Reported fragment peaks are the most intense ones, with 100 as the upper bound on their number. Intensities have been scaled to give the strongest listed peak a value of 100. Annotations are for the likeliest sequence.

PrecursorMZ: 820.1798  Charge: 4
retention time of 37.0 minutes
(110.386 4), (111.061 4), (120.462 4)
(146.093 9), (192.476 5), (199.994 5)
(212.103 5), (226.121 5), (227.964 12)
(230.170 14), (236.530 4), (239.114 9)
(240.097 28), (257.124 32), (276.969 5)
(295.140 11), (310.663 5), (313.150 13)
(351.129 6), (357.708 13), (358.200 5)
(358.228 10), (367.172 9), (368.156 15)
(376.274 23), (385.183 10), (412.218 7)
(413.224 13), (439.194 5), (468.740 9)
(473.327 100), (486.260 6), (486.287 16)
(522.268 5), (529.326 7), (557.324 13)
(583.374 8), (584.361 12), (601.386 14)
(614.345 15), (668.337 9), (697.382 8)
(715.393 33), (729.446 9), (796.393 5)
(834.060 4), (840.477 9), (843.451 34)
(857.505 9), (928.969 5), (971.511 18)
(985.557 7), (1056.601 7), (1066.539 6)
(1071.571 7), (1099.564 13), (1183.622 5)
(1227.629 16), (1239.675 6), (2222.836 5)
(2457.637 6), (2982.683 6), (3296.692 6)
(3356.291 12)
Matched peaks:
- 230.170: intact tag
- 257.124: internal QQ
- 295.140: internal QPS-H2O
- 313.150: internal QPS
- 358.228: b1+
- 376.274: y1+
- 385.183: internal QQQ
- 412.218: internal PSQV
- 473.327: y2+
- 486.287: b2+
- 529.326: a3+
- 557.324: b3+
- 583.374: y3-H2O+
- 584.361: y3-NH3+
- 601.386: y3+
- 614.345: b4+
- 668.337: internal PSQVQQ
- 697.382: b5-H2O+
- 715.393: b5+
- 729.446: y4+
- 840.477: y5-NH3+
- 843.451: b6+
- 857.505: y5+
- 971.511: b7+
- 985.557: y6+
- 1056.601: y7+
- 1071.571: a8+
- 1099.564: b8+
- 1227.629: b9+
Top candidate: (tmt)-QQAGTQQQQPSQVQQQQAAQQQQPK(tmt), 99%
Molecular formula: C130[13C]8H227N43[15N]2O47; Mass error: -2.0 ppm; Explained intensity: 65%; Backbone bonds with an ion: 16 of 24; Organism: Drosophila melanogaster

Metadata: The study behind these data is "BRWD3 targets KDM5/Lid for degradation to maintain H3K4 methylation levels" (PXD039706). The sample is from Drosophila melanogaster. Sample conditions: material: embryos; time: 18-24 h after egg laying; extract: anti-HA immunoprecipitation; mixed conditions: BRWD3-HA IP and Oregon-R control IP, 3 replicates each. Enzyme: trypsin. Tandem mass spectra were obtained on Orbitrap Fusion by means of HCD fragmentation.